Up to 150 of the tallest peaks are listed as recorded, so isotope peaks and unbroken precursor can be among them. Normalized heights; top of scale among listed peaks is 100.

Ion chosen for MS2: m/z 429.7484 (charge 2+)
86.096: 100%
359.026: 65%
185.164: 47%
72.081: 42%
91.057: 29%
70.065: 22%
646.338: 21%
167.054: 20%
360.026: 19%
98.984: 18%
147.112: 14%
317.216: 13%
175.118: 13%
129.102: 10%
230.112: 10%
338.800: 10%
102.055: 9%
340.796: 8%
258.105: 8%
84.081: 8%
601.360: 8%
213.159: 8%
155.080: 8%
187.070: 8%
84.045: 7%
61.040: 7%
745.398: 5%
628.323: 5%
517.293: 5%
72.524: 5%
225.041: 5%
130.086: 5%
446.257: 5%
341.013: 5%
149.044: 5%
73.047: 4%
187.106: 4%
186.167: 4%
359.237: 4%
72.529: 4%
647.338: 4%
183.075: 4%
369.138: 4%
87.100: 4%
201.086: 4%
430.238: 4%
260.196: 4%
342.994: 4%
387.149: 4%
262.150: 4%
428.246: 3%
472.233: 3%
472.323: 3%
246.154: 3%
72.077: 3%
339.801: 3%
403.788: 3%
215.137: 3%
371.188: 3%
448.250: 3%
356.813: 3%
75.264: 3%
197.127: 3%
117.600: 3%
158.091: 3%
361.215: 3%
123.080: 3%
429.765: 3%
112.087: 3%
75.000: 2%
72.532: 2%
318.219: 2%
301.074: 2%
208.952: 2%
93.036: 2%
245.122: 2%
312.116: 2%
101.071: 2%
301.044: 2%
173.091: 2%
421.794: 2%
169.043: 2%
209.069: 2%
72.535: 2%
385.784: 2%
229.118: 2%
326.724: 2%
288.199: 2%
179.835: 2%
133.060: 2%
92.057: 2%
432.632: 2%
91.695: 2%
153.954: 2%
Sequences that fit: {"LVEAEGLK": 0.99}
Modifications: none | Share of listed intensity explained: 46% | Bond coverage: 7 of 7 | Protein's organism: Nitrospira moscoviensis | Neutral mass: 857.482 Da | Order taken from the database: none
Fragment ions:
V immonium: 72.081
E-H2O immonium: 84.045
K-NH3 immonium: 84.081
L/I immonium: 86.096
L/I immonium isotope: 87.100
E immonium: 102.055
y1-H2O: 129.102
y1-NH3: 130.086
y1: 147.112
a2: 185.164
a2 isotope: 186.167
b2: 213.159
int. AEG: 258.105
y2: 260.196
y3: 317.216
y3 isotope: 318.219
int. AEGL: 371.188
int. EAEG: 387.149
y4-H2O: 428.246
y4: 446.257
y5: 517.293
y6-H2O: 628.323
y6: 646.338
y6 isotope: 647.338
y7: 745.398

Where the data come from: Derived from Nitrospira moscoviensis. Conditions of this sample: run type: fraction series; strain: M-1; genome: NZ_CP011801.1; material: cells; medium: NOB mineral salts medium with nitrite; setting: membrane bioreactor, steady state; extract: soluble protein fraction, high pH reversed-phase fractionated; fraction: high pH fraction 1. Proteins were digested with trypsin. The instrument in this experiment was Q Exactive.